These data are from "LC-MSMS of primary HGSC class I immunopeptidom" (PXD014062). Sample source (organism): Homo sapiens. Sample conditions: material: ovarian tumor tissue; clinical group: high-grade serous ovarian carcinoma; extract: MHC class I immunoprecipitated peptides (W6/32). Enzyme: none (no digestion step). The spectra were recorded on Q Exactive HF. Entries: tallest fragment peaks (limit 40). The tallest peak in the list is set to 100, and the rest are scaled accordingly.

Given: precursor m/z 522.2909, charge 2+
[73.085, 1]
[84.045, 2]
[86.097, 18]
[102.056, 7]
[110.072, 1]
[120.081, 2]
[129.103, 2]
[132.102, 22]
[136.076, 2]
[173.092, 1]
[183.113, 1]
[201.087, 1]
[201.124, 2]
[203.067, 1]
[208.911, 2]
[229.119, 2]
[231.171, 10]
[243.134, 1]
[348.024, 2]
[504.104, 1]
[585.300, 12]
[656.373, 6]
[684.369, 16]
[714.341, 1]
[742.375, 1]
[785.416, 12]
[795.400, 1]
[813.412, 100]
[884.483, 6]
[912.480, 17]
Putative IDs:
1. AVREEVEVL [99%]
PTMs: none
Precursor mass error: +1.3 ppm
Explained intensity: 91%
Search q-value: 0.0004
Neutral mass: 1042.567 Da
Order not shown by the fragments: A1-E5
Assignments: 84.045 immonium E-H2O | 86.097 immonium L/I | 102.056 immonium E | 132.102 y1 | 201.124 int. EV-CO | 229.119 int. EV | 231.171 y2 | 585.300 b5 | 656.373 a6 | 684.369 b6 | 785.416 a7 | 795.400 b7-H2O | 813.412 b7 | 884.483 a8 | 912.480 b8